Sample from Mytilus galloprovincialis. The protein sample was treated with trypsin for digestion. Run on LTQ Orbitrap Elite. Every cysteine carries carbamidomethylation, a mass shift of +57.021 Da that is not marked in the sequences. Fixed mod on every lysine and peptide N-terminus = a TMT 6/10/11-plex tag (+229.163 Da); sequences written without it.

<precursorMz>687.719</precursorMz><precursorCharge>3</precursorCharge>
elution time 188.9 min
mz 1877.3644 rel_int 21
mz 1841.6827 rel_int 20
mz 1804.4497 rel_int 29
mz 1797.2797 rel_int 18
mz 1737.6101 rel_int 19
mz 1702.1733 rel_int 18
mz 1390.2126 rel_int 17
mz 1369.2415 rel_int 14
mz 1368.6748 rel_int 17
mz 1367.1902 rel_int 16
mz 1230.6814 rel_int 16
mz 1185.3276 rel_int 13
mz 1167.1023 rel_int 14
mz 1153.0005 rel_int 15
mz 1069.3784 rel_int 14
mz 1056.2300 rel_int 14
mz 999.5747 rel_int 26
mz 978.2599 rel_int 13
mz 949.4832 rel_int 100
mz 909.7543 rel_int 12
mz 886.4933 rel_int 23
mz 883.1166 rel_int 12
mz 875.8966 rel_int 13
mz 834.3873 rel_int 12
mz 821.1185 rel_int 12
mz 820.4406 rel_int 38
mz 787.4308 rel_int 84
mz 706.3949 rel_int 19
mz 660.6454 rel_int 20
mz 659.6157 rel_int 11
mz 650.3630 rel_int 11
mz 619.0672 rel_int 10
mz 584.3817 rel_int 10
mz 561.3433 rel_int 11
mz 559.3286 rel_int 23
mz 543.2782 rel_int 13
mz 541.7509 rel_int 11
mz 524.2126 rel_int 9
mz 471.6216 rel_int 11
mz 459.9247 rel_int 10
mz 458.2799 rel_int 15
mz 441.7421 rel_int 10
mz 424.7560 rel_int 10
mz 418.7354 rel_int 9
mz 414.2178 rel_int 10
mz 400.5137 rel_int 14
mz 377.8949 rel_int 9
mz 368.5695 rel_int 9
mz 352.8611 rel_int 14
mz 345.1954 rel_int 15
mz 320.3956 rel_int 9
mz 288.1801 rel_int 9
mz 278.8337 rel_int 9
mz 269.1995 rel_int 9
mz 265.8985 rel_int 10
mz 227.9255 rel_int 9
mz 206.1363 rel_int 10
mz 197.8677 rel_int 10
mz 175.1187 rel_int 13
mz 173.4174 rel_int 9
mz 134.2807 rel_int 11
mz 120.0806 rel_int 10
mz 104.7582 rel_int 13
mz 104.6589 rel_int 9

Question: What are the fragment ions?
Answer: 175.1187 -> y1, 787.4308 -> y7, 886.4933 -> y8, 999.5747 -> y9, 345.1954 -> b1, 458.2799 -> b2, 559.3286 -> b3, 706.3949 -> b4, 820.4406 -> b5, 949.4832 -> b6, 120.0806 -> imm F

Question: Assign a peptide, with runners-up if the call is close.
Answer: DITFNEIIVPTVDTVR
Estimated probability: 0.99

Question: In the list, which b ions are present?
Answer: b1, b2, b3, b4, b5 and b6.